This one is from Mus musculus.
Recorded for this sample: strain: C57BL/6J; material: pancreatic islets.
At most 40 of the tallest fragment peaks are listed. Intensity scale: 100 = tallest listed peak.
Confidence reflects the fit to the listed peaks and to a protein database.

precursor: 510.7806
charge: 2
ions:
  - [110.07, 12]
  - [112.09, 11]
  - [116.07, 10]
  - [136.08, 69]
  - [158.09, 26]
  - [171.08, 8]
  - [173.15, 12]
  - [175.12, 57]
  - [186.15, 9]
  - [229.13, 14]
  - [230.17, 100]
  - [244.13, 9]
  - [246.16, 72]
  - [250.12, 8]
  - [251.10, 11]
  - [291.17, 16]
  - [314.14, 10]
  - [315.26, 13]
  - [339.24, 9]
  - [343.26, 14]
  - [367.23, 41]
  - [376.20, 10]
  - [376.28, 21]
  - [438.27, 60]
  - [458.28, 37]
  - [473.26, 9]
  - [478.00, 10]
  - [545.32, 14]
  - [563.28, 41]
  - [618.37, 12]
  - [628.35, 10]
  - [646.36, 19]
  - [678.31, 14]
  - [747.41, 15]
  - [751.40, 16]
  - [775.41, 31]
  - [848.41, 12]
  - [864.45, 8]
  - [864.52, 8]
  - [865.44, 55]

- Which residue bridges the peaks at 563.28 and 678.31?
  Subtraction gives 115.03, which matches the residue mass of asparagine (N) with deamidation (115.03).

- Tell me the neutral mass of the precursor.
  1019.547 Da = 2 × (m/z − 1.00728).

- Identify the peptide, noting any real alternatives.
  * [TMT6plex]-IN[Deamidated]STEAR, probability 99%

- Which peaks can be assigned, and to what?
  230.17 whole tag | 246.16 y2+ | 175.12 y1+ | 563.28 y5+ | 458.28 b2+ | 775.41 b5+ | 158.09 y1-NH3+ | 646.36 b4+ | 747.41 a5+ | 545.32 b3+ | 343.26 b1+ | 678.31 y6+ | 229.13 y2-NH3+ | 315.26 a1+ | 618.37 a4+ | 112.09 immonium R-NH3 | 628.35 b4-H2O+

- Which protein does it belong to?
  2-oxoglutarate and iron-dependent oxygenase domain-containing protein 3 (Ogfod3, Q9D136), residues 210 to 216.

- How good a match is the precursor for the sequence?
  By calculation the m/z is 510.7798, which means an error of +1.6 ppm.

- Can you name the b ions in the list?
  b1, b2, b3, b4 and b5.

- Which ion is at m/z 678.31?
  The ion at m/z 678.31 is y6+, corresponding to the last 6 residues (NSTEAR), charge 1+.